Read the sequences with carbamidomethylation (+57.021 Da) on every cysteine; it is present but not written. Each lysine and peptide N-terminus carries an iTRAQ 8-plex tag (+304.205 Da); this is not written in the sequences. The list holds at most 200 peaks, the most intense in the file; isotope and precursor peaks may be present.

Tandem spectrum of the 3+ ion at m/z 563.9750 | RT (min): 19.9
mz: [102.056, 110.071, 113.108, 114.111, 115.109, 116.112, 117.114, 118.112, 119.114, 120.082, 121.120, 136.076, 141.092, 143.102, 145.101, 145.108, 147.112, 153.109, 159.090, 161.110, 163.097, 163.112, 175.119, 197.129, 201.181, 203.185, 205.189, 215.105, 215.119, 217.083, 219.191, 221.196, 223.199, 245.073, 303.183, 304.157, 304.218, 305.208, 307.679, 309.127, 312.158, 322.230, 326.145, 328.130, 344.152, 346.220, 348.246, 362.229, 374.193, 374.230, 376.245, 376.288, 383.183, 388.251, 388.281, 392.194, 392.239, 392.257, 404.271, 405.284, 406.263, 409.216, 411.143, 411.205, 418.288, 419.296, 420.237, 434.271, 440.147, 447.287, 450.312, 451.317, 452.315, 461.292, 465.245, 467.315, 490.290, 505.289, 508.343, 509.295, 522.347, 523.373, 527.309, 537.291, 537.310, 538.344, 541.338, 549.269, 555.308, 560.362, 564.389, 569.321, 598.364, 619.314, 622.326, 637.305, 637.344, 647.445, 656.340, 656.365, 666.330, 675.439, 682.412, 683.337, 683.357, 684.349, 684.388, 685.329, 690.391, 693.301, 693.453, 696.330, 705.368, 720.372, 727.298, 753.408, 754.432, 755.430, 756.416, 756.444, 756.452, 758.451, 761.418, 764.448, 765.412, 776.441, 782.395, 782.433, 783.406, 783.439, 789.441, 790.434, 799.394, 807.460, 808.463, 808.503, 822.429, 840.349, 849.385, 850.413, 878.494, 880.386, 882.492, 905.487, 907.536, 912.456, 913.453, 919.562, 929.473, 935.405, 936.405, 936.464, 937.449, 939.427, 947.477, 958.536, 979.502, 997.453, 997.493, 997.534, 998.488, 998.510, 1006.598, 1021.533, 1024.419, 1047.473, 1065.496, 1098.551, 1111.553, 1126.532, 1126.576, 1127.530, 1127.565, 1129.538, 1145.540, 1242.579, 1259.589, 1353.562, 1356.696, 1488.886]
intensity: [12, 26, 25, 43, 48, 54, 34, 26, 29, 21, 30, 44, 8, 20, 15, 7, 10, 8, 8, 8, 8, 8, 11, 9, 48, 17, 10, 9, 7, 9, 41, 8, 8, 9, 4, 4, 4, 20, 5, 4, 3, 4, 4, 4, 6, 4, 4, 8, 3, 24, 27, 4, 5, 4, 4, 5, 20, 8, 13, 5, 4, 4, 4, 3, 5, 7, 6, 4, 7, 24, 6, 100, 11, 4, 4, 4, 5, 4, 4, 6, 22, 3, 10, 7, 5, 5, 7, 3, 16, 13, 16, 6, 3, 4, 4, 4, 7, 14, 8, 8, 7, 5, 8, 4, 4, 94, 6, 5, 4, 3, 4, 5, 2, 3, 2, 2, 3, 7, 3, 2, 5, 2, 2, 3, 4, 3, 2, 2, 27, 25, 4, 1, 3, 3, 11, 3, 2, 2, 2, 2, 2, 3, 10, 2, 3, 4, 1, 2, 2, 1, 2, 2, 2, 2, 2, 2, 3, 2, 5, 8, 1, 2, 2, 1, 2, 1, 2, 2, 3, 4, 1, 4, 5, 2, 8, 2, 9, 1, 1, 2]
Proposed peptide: SYEVVDEIK
Probability correct: 99%
Error: -24.5 ppm | Intensity explained: 41% | Observed mass: 1688.903 Da | Order not shown by the fragments: none
Assigned peaks: 102.06 Imm-E | 113.11 tag reporter | 114.11 tag reporter | 115.11 tag reporter | 116.11 tag reporter | 117.11 tag reporter | 118.11 tag reporter | 119.11 tag reporter | 121.12 tag reporter | 136.08 Imm-Y | 392.24 b1 | 451.32 y1 | 527.31 a2 | 537.29 b2-H2O | 555.31 b2 | 656.37 a3 | 666.33 b3-H2O | 675.44 y3-H2O | 684.35 b3 | 693.45 y3 | 765.41 b4-H2O | 783.41 b4 | 808.46 y4 | 882.49 b5 | 907.54 y5 | 979.50 b6-H2O | 997.53 b6 | 1006.60 y6 | 1126.58 b7

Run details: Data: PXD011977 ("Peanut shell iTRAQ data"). The sample is from Arachis hypogaea. Experimental condition: run type: fraction series; material: shell; extract: high-pH reversed-phase peptide fraction; itraq channels: mixed treatment conditions. Enzyme used for proteolysis: trypsin. Tandem mass spectra were obtained on TripleTOF 5600.